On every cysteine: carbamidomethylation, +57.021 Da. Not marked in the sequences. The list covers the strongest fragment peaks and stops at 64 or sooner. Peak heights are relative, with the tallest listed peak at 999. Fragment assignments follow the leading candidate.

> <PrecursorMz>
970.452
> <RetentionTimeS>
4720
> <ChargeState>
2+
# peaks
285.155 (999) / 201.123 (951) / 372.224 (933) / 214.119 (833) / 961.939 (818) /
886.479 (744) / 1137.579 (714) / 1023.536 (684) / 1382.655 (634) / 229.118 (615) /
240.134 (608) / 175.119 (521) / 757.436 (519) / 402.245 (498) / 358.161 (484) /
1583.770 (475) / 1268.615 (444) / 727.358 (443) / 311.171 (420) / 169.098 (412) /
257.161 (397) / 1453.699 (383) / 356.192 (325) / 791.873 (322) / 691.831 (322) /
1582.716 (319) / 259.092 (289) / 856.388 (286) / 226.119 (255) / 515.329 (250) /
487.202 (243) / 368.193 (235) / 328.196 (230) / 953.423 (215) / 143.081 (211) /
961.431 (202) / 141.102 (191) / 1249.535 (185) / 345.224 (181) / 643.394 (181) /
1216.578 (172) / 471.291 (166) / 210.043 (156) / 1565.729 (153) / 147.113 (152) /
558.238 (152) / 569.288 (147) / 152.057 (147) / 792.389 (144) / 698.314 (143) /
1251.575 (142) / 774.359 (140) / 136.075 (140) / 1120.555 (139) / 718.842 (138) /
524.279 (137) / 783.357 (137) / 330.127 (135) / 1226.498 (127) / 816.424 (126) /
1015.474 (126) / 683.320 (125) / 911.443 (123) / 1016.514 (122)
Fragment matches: a2 (201.123), p-NH3(2+) (961.939), y8 (886.479), y10 (1137.579), y9 (1023.536), y12 (1382.655), b2 (229.118), y1 (175.119), y7 (757.436), y4 (402.245), b3 (358.161), y11 (1268.615), y13(2+) (727.358), y13 (1453.699), int NQL (356.192), y14(2+) (791.873), y12(2+) (691.831), y14 (1582.716), int EE (259.092), y15(2+) (856.388), y5 (515.329), b4 (487.202), y3-NH3 (328.196), p-H2O(2+) (961.431), y3 (345.224), y6 (643.394), y14-NH3 (1565.729), b5 (558.238), y10(2+) (569.288), y11-NH3 (1251.575), y10-NH3 (1120.555), y13-NH3(2+) (718.842), y14-NH3(2+) (783.357), int EEA (330.127), y12-NH3(2+) (683.320)
Top candidate: DLEEANMNHENQLGGLR
Confidence: 99%
Runners-up: -
Modified residues: none; Molecular formula: C78H126N26O30S; Theoretical neutral mass: 1938.8854 Da; Intensity explained: 60%; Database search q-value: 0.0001; Source protein: Myosin-4 (unc-54, P02566); Location: 1186-1202; Organism: Caenorhabditis elegans

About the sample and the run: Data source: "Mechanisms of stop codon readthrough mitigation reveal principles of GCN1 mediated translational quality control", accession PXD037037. Species listed for the study: Caenorhabditis elegans and Homo sapiens. Digestion was done with trypsin. Which instrument and fragmentation? Q Exactive HF and HCD.